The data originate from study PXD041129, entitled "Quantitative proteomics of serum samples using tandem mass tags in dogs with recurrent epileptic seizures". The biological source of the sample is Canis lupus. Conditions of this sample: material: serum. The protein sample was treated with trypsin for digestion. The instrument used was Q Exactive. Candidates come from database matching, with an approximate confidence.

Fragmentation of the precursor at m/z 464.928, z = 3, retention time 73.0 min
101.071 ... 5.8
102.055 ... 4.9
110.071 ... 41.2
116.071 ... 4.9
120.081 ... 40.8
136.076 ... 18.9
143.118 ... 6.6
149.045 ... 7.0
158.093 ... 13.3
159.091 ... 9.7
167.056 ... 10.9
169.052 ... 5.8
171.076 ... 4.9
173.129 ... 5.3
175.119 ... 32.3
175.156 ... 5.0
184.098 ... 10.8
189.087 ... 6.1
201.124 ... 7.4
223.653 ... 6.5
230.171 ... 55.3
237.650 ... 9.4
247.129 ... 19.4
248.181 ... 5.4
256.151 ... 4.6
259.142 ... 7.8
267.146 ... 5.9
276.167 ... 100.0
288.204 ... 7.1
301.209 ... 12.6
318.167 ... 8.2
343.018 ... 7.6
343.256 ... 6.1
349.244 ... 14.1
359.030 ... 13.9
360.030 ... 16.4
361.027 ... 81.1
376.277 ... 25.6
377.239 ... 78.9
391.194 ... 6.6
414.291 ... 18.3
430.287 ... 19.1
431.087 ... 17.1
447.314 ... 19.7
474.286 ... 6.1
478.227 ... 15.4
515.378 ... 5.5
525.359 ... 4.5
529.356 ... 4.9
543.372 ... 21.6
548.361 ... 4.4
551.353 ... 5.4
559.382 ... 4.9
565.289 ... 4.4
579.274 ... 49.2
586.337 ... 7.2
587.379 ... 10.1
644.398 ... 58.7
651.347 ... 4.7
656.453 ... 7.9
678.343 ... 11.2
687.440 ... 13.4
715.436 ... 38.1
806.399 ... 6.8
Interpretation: [TMT6plex]-FPLGAVTSDTR
Confidence: 99%
Lower-ranked matches: -
Mods: a TMT 6/10/11-plex tag on the N-terminus
Formula: C59[13C]4H102N15[15N]O19
Bonds covered: 9 of 10
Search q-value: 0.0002
From protein: Alpha-1-B glycoprotein (A1BG, A0A8I3MIF9)
Taxon: Canis lupus
Observed mass: 1391.762 Da
Residues the ladder does not order: P2-L3
Marked peaks: imm F = 120.081 | y1-NH3 = 158.093 | internal TS-H2O = 171.076 | internal VT-CO = 173.129 | y1 = 175.119 | internal TS = 189.087 | internal VT = 201.124 | intact tag = 230.171 | y2-NH3 = 259.142 | y2 = 276.167 | a1 = 349.244 | b1 = 377.239 | y3 = 391.194 | y4 = 478.227 | a3 = 559.382 | y5 = 579.274 | b3 = 587.379 | b4 = 644.398 | y6 = 678.343 | a5 = 687.440 | b5 = 715.436 | y8 = 806.399